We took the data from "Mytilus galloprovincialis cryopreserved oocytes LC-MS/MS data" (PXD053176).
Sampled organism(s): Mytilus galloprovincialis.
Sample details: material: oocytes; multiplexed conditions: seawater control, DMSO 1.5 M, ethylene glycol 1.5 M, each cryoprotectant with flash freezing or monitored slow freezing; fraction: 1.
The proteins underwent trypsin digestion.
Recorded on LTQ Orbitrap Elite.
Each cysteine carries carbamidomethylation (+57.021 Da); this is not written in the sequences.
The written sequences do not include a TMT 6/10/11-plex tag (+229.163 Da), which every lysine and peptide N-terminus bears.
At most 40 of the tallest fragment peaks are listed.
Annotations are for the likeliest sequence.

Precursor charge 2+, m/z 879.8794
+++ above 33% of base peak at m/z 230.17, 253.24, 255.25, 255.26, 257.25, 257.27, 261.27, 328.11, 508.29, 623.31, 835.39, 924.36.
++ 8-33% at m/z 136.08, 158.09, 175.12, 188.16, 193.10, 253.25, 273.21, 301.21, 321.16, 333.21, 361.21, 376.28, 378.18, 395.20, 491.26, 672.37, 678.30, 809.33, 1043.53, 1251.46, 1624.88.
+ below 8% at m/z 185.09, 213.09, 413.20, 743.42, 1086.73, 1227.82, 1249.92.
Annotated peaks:
175.12  y1
395.20  y3
508.29  y4
623.31  y5
835.39  y7
361.21  b1
678.30  b4
809.33  b5
924.36  b6
1251.46  b9
158.09  y1-17
321.16  y2-17
378.18  y3-17
491.26  y4-17
333.21  a1
185.09  int. DP-28
213.09  int. DP
328.11  int. DPD
136.08  immonium Y
230.17  intact tag
Best hit: MSDDMDPDDIGYR, 0.99
Elemental formula: C69[13C]4H112N17[15N]O28S2 | Matched intensity: 53% | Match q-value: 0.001 | Order not shown by the fragments: S2-D4, P7-D8, G11-Y12